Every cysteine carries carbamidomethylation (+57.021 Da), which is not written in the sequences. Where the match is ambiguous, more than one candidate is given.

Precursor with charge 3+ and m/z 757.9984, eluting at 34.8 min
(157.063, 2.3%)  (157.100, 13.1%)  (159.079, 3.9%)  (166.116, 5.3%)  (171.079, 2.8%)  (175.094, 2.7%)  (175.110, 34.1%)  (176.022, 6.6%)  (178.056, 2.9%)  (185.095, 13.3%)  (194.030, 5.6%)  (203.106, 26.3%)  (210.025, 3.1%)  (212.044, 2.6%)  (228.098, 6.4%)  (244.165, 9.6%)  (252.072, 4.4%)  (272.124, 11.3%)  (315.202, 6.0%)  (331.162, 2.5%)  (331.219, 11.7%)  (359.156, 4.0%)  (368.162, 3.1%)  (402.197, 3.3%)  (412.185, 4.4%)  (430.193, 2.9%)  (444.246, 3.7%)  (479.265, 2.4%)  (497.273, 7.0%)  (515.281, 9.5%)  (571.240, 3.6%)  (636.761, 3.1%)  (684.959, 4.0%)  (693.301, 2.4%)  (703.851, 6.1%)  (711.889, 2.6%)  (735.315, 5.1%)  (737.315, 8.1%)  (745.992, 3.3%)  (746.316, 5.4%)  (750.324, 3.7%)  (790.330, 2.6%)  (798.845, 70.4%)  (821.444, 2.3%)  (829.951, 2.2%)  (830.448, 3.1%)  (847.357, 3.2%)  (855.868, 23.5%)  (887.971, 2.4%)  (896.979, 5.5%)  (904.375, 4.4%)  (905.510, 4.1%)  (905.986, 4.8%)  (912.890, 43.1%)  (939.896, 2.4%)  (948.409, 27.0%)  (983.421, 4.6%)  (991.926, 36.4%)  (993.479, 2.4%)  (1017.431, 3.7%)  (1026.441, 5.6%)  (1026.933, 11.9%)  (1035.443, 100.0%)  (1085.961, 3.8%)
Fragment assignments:
* 331.219 = y2 +RR
* 166.116 = y2²⁺
* 735.315 = y5 +ECD
* 368.162 = y5²⁺
* 571.240 = y8²⁺ +YQD
* 636.761 = y9²⁺ +M
* 693.301 = y10²⁺ +L
* 750.324 = y11²⁺ +N
* 798.845 = y12²⁺ +P
* 855.868 = y13²⁺ +N
* 912.890 = y14²⁺ +N
* 948.409 = y15²⁺ +A
* 991.926 = y16²⁺ +S
* 1035.443 = y17²⁺ +S
* 1085.961 = y18²⁺ +T
* 203.106 = b2 +TT
* 790.330 = y12-NH3²⁺
* 847.357 = y13-NH3²⁺
* 904.375 = y14-NH3²⁺
* 939.896 = y15-NH3²⁺
* 983.421 = y16-NH3²⁺
* 1026.441 = y17-H2O²⁺
* 1026.933 = y17-NH3²⁺
* 185.095 = b2-H2O
* 272.124 = b3-H2O
* 359.156 = b4-H2O
* 430.193 = b5-H2O
* 175.110 = a2
Ranked matches:
- TTSSANNPNLMYQDECDRR	0.99
Modified residues: only the fixed ones | Chemical formula: C89H142N30O36S2 | Theoretical neutral mass: 2270.9644 Da | Mass error: +3.9 ppm | Cleavages seen: 13 of 18 | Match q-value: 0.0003 | Organism: Homo sapiens | Precursor neutral mass: 2270.973 Da

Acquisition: The sample was taken from Homo sapiens. Sample conditions: strain: HEK-293T; material: cells. enzyme=trypsin. MS/MS on Q Exactive, fragmentation by HCD.